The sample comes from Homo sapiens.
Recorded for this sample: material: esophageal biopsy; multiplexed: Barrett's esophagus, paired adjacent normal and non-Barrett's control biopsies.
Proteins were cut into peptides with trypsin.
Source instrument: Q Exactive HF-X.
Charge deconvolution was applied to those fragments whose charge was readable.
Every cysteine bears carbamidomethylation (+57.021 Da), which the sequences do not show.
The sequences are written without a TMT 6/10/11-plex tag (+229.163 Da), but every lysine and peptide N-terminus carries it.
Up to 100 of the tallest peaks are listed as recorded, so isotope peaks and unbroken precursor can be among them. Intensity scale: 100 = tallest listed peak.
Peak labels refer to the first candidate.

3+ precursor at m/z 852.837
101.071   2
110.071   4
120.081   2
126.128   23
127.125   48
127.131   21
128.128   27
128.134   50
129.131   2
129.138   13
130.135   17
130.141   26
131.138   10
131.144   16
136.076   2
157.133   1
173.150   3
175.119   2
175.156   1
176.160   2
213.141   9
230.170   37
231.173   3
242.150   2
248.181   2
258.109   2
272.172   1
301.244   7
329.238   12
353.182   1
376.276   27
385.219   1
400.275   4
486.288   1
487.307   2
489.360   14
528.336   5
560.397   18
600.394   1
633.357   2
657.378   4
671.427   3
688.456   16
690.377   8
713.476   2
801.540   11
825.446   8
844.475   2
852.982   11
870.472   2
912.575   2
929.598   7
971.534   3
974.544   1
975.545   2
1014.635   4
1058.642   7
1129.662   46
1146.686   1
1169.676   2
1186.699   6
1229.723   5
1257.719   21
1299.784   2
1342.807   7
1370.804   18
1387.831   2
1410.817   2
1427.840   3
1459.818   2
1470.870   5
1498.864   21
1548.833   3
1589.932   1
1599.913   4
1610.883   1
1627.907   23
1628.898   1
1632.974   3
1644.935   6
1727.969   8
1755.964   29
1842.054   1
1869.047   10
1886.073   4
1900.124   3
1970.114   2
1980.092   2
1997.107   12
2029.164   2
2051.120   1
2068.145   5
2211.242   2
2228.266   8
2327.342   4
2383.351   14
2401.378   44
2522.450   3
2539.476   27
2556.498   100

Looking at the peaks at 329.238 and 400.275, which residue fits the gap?
The residue matching the gap of 71.037 is alanine (A), residue mass 71.037.

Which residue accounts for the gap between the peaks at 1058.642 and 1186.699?
Subtraction gives 128.057, which matches the residue mass of glutamine (Q) (128.059).

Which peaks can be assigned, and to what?
2556.498  precursor
128.134  reporter ion
127.125  reporter ion
1129.662  b6
230.170  cleaved tag
1755.964  b11
376.276  y1
128.128  reporter ion
130.141  reporter ion
1627.907  b10
126.128  reporter ion
127.131  reporter ion
1498.864  b9
1257.719  b7
1370.804  b8
560.397  y3
130.135  reporter ion
131.144  reporter ion
688.456  y4
489.360  y2
129.138  reporter ion
1997.107  b13
329.238  b1
801.540  y5
1869.047  b12
131.138  reporter ion
2228.266  y15
1727.969  a11
301.244  a1
929.598  y6
1342.807  a8
1058.642  y7
1186.699  y8
1470.870  a9
528.336  b3
2068.145  b14
1229.723  a7
400.275  b2
1014.635  b5
657.378  b4
1599.913  a10
671.427  y4-NH3
1427.840  y10
1900.124  y12
231.173  cleaved tag M+1
1980.092  b13-NH3
912.575  y6-NH3
1169.676  y8-NH3
1410.817  y10-NH3
242.150  internal-QL
1299.784  y9
487.307  internal-EK
258.109  internal-QE
101.071  Q immonium
2211.242  y15-NH3
129.131  reporter ion
2029.164  y13
2051.120  b14-NH3
1628.898  b10 M+1
1610.883  b10-NH3

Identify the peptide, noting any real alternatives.
#1 VAQEKDQLQEQLQALK	confident, 99%

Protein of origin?
Nuclear mitotic apparatus protein 1 (NUMA1, Q14980), residues 693 to 708.